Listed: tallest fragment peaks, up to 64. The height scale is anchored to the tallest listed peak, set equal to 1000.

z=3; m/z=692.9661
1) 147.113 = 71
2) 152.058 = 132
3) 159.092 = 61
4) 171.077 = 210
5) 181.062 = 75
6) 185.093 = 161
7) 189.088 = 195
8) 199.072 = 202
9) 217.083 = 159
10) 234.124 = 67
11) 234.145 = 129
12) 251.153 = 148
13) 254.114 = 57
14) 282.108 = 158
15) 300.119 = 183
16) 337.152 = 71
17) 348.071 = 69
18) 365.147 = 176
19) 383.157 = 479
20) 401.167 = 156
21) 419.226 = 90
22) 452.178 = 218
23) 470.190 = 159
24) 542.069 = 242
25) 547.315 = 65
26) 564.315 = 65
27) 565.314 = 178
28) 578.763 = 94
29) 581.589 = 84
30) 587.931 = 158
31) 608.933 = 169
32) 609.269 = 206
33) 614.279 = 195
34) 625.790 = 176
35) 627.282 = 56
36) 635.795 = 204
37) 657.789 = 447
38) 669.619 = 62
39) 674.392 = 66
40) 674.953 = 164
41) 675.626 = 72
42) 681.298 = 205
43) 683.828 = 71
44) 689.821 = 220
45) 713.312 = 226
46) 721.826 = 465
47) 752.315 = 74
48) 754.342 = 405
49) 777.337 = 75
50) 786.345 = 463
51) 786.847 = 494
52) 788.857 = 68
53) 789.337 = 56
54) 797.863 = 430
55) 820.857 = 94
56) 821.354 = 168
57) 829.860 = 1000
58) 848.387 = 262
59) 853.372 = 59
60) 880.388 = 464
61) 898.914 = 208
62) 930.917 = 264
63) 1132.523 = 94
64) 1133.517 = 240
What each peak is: 147.113 is y1 +K | 234.145 is y2 +S | 419.226 is y4 +NA | 681.298 is y6 +M[Oxidation]D | 752.315 is y7 +A | 853.372 is y8 +T | 578.763 is y10(2+) +RM[Oxidation] | 614.279 is y11(2+) +A | 657.789 is y12(2+) +S | 721.826 is y13(2+) +Q | 786.345 is y14(2+) +E | 829.860 is y15(2+) +S | 880.388 is y16(2+) +T | 930.917 is y17(2+) +T | 217.083 is b2 +ES | 689.821 is y13-CH4SO(2+) | 713.312 is y13-NH3(2+) | 754.342 is y14-CH4SO(2+) | 777.337 is y14-H2O(2+) | 797.863 is y15-CH4SO(2+) | 820.857 is y15-H2O(2+) | 821.354 is y15-NH3(2+) | 848.387 is y16-CH4SO(2+) | 898.914 is y17-CH4SO(2+) | 199.072 is b2-H2O | 300.119 is b3-H2O | 401.167 is b4-H2O | 189.088 is a2 | 786.847 is y14(2+) 13C
Sequence: ESTTSEQSARM[Oxidation]TAM[Oxidation]DNASK (confident)
Molecular formula: C78H133N25O37S2
Precursor mass error: +1.4 ppm
Bond coverage: 14 of 18
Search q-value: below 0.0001
Protein's organism: Mus musculus
Measured neutral mass: 2075.876 Da
Residues the ladder does not order: E1-S2, R10-M11, M14-D15, N16-A17

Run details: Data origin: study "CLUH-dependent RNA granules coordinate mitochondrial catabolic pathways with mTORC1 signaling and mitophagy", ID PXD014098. Biological source: Mus musculus. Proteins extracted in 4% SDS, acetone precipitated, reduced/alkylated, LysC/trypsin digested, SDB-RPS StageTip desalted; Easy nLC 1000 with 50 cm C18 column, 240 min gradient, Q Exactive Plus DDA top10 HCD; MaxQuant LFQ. Experimental condition: material: primary hepatocytes; genotype: liver-specific Cluh knockout. The digest was prepared with trypsin. These are HCD spectra.